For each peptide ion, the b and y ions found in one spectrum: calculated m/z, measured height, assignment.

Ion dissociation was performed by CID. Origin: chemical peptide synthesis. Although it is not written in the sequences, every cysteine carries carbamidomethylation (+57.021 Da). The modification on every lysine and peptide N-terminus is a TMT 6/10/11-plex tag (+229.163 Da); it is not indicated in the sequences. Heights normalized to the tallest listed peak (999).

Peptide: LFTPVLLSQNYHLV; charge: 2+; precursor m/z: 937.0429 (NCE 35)
343.2543 = 40 b1+,
368.2292 = 30 y3+,
490.3227 = 50 b2+,
531.2925 = 20 y4+,
543.8007 = 20 y9++,
591.3704 = 100 b3+,
593.3350 = 20 y10++,
645.3355 = 20 y5+,
688.4232 = 10 b4+,
692.3852 = 20 y12++,
773.3940 = 20 y6+,
787.4915 = 80 b5+,
821.9614 = 939 b12++,
860.4261 = 70 y7+,
878.5034 = 999 b13++,
900.5756 = 150 b6+,
973.5101 = 20 y8+,
1013.6597 = 160 b7+,
1086.5942 = 20 y9+,
1100.6917 = 40 b8+,
1228.7502 = 20 b9+,
1282.7155 = 60 y11+,
1342.7932 = 50 b10+,
1383.7631 = 20 y12+,
1505.8566 = 140 b11+,
1530.8315 = 30 y13+

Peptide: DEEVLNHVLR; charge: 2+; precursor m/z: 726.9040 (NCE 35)
288.2030 = 50 y2+,
345.1971 = 440 b1+,
376.2323 = 120 y6++,
387.2714 = 40 y3+,
474.2397 = 300 b2+,
490.2878 = 20 y8++,
524.3303 = 180 y4+,
533.7720 = 999 b7++,
583.3062 = 619 b8++,
603.2823 = 509 b3+,
638.3733 = 180 y5+,
639.8482 = 200 b9++,
702.3508 = 240 b4+,
751.4573 = 190 y6+,
815.4348 = 220 b5+,
850.5258 = 250 y7+,
929.4777 = 330 b6+,
979.5684 = 160 y8+,
1066.5366 = 140 b7+,
1108.6110 = 130 y9+,
1165.6051 = 60 b8+,
1278.6891 = 120 b9+

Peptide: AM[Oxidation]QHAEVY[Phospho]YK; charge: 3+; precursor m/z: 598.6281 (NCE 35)
301.2073 = 20 b1+,
357.1837 = 390 b4++,
376.2757 = 240 y1+,
391.6880 = 20 y3++,
392.7023 = 390 b5++,
441.2222 = 270 y4++,
448.2427 = 90 b2+,
457.2236 = 999 b6++,
505.7435 = 30 y5++,
506.7578 = 350 b7++,
539.3391 = 320 y2+,
541.2621 = 120 y6++,
576.3013 = 140 b3+,
609.7915 = 30 y7++,
628.2726 = 300 b8++,
709.8043 = 40 b9++,
713.3602 = 140 b4+,
782.3687 = 470 y3+,
784.3973 = 130 b5+,
881.4371 = 430 y4+,
913.4399 = 60 b6+,
1081.5168 = 70 y6+

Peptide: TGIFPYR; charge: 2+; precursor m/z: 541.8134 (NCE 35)
175.1190 = 190 y1+,
331.2179 = 90 b1+,
338.1823 = 10 y2+,
388.2393 = 110 b2+,
435.2350 = 130 y3+,
501.3234 = 460 b3+,
582.3035 = 140 y4+,
648.3918 = 999 b4+,
695.3875 = 40 y5+,
745.4446 = 50 b5+,
752.4090 = 270 y6+,
908.5079 = 360 b6+